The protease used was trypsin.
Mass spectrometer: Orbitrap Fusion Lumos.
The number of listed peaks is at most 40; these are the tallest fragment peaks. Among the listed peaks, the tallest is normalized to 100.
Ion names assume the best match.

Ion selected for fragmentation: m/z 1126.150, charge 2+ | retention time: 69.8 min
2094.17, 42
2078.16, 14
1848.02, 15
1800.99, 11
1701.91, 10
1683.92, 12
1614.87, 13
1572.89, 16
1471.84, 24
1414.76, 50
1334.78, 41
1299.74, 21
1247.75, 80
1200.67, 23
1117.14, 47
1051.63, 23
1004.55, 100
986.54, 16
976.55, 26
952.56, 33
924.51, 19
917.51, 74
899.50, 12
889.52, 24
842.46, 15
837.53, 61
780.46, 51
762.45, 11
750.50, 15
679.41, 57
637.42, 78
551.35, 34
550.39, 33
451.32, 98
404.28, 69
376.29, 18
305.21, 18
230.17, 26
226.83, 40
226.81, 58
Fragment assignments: 1004.55 = b6; 451.32 = y1; 1247.75 = y9; 637.42 = y3; 917.51 = b5; 404.28 = b1; 837.53 = y5; 679.41 = b3; 780.46 = b4; 1414.76 = b10; 1117.14 = parent-H2O++; 1334.78 = y10; 551.35 = b2; 550.39 = y2; 952.56 = y6; 976.55 = a6; 1471.84 = y11; 889.52 = a5; 1200.67 = b8; 1051.63 = y7; 1299.74 = b9; 924.51 = y14++; 376.29 = a1; 305.21 = whole tag; 986.54 = b6-H2O; 1572.89 = y12; 842.46 = b13-H2O++; 750.50 = y4; 1848.02 = y14; 1614.87 = b12; 899.50 = b5-H2O; 1800.99 = b14; 762.45 = b4-H2O; 1701.91 = b13
Interpretation: [+304.2071]-VFQTHSPVVDSISVK[+304.2071]
Chance of being right: 0.99
PTMs: a TMTpro tag on the N-terminus and a TMTpro tag on K15; Chemical formula: C90[13C]14H169N21[15N]4O29; Calculated monoisotopic mass: 2250.2869 Da; Intensity explained: 87%; Bond coverage: 13 of 14; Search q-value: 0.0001; Measured neutral mass: 2250.285 Da